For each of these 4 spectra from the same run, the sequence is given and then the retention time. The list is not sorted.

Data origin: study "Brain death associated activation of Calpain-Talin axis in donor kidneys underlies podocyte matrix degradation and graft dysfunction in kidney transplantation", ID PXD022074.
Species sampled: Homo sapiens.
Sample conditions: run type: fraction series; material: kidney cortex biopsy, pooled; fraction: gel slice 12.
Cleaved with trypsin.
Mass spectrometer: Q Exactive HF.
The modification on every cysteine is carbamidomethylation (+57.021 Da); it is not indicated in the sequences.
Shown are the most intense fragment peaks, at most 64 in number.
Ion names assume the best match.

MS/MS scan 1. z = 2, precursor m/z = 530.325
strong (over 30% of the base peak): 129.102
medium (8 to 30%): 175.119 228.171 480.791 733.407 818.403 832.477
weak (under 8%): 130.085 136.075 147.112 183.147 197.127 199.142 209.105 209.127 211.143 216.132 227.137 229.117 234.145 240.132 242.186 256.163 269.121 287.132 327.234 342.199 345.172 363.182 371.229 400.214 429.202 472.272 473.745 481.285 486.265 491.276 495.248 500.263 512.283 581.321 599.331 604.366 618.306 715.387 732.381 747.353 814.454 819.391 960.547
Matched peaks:
- y1-H2O, 129.102
- y1-NH3, 130.085
- y1, 147.112
- b2-NH3, 211.143
- y2-H2O, 216.132
- b2, 228.171
- y2, 234.145
- b3, 327.234
- y3-H2O, 345.172
- y3, 363.182
- int(ELK), 371.229
- y8-NH3 2+, 472.272
- y8 2+, 480.791
- y4, 491.276
- y5, 604.366
- y6-H2O, 715.387
- y6, 733.407
- y7-H2O, 814.454
- y7, 832.477
Best hit: VKVELKESK
Assignment confidence: high
tR = 23.1 min

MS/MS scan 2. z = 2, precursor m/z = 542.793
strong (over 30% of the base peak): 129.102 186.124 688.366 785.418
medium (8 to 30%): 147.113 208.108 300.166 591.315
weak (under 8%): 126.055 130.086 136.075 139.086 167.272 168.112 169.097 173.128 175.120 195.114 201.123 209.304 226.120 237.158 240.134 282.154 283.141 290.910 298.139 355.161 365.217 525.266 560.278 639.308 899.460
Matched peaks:
- y1-H2O, 129.102
- y1-NH3, 130.086
- y1, 147.113
- b2-H2O, 168.112
- b2-NH3, 169.097
- b2, 186.124
- int(PP), 195.114
- y2-NH3, 201.123
- b3-H2O, 282.154
- b3-NH3, 283.141
- b3, 300.166
- y3, 365.217
- int(PPPEFA), 639.308
- y6, 688.366
- y7, 785.418
- y8, 899.460
Best hit: GKNPPPEFAK
Assignment confidence: high
tR = 23.4 min

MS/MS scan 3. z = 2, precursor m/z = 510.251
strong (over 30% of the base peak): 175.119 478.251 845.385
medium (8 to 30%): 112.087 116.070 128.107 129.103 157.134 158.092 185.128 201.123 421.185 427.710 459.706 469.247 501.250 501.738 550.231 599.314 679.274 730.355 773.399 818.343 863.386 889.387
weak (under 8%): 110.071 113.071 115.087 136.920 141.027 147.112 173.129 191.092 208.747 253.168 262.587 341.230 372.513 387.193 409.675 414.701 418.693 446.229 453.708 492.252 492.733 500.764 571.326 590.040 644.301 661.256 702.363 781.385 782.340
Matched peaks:
- immonium R-NH3, 112.087
- a2, 157.134
- y1-NH3, 158.092
- y1, 175.119
- b2, 185.128
- b3, 341.230
- y6-NH3 2+, 409.675
- y3, 421.185
- y7 2+, 453.708
- prec-H2O 2+, 501.250
- prec-NH3 2+, 501.738
- y4, 550.231
- b5, 599.314
- y5-H2O, 661.256
- y5, 679.274
- a6, 702.363
- b6, 730.355
- y6-NH3, 818.343
- b7, 845.385
- y7-NH3, 889.387
Best hit: LAREEMDR
Assignment confidence: high
tR = 22.1 min

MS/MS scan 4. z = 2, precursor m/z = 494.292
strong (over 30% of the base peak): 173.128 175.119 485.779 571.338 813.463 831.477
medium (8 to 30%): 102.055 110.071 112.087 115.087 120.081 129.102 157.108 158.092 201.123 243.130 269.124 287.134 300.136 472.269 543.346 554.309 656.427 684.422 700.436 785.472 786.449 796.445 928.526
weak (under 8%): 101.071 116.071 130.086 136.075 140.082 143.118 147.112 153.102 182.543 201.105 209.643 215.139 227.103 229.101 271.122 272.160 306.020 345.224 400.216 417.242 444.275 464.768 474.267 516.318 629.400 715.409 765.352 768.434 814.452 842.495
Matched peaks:
- immonium E, 102.055
- immonium R-NH3, 112.087
- y1-H2O, 157.108
- y1-NH3, 158.092
- y1, 175.119
- b2-NH3, 271.122
- y2-NH3, 287.134
- y3-NH3, 400.216
- y3, 417.242
- a4, 444.275
- b4, 472.269
- prec-NH3 2+, 485.779
- y4, 516.318
- a5, 543.346
- b5-NH3, 554.309
- b5, 571.338
- y5, 629.400
- a6, 656.427
- b6, 684.422
- y6, 700.436
- a7, 785.472
- b7-NH3, 796.445
- b7, 813.463
- y7-NH3, 814.452
- y7, 831.477
Best hit: RMALVLER
Assignment confidence: high
tR = 36.0 min